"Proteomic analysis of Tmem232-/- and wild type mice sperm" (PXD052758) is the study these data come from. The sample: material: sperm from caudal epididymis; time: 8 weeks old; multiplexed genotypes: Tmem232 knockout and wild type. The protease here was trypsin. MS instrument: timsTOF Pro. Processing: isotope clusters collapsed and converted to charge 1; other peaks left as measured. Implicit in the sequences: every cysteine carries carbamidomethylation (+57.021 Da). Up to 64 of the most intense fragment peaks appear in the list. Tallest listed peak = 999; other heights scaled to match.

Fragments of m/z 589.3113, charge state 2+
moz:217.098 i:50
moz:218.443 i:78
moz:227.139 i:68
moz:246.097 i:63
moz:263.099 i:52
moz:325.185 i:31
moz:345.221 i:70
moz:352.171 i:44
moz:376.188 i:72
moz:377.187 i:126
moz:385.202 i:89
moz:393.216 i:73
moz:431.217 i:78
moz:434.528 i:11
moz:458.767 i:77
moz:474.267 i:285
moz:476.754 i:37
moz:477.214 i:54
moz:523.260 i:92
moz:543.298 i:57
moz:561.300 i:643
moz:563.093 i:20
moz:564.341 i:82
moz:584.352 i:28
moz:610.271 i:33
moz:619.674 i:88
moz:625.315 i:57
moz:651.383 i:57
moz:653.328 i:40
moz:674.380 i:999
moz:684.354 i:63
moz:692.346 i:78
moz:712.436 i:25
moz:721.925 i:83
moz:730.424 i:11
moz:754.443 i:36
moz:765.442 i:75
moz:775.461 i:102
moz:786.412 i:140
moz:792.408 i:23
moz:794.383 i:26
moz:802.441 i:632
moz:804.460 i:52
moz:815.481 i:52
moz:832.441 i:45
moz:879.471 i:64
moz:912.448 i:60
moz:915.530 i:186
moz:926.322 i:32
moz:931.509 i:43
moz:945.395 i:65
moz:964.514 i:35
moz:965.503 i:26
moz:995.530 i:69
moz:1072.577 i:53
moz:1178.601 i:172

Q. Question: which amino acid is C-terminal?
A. Arginine [R].

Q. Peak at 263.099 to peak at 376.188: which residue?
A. Gap 113.089: leucine or isoleucine (L/I), residue mass 113.084.

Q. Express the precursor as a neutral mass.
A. Neutral mass: 1176.608 Da; formula: (m/z − 1.00728) × 2.

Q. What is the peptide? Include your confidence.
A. DFLQISEAVR, near certain, 99%

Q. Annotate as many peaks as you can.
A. 674.380 -> y6 | 561.300 -> y5 | 802.441 -> y7 | 474.267 -> y4 | 915.530 -> y8 | 393.216 -> y7-NH3++ | 376.188 -> b3 | 345.221 -> y3 | 543.298 -> y5-H2O | 263.099 -> b2

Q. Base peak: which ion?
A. The m/z 674.380 peak is y6, meaning the last 6 residues (ISEAVR), charge 1+.

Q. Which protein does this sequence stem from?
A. E3 ubiquitin-protein ligase TRIM69 (Trim69, Q80X56), residues 150 to 159.

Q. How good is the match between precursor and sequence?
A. Calc. m/z 589.3142, error -5.0 ppm.

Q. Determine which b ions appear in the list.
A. b2 and b3.